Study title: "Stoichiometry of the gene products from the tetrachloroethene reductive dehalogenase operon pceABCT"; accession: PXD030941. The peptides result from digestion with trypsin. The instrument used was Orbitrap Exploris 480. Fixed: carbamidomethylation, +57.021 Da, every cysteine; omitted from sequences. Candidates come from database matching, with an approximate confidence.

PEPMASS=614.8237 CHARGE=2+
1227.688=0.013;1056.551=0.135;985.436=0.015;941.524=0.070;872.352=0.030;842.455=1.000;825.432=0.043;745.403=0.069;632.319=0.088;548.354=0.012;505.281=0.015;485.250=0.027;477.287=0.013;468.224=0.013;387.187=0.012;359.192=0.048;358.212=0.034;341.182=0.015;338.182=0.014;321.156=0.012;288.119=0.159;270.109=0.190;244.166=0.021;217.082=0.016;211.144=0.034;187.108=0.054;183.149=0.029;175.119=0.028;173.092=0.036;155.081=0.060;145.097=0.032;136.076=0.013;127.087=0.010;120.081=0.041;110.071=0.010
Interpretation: ATDVPLFFYR
P(correct): 99%
Lower-ranked matches: -
Calculated monoisotopic mass: 1227.6288 Da | Share of listed intensity explained: 92% | Observed mass: 1227.633 Da
Annotated peaks: F immonium 120.081; Y immonium 136.076; a2 145.097; b2-H2O 155.081; b2 173.092; y1 175.119; PL-CO internal 183.149; PL internal 211.144; TD internal 217.082; b3-H2O 270.109; b3 288.119; y2-NH3 321.156; y2 338.182; PLF internal 358.212; a4 359.192; b4 387.187; y3-NH3 468.224; y3 485.250; PLFF internal 505.281; y4 632.319; y5 745.403; y6-NH3 825.432; y6 842.455; y7 941.524; y8 1056.551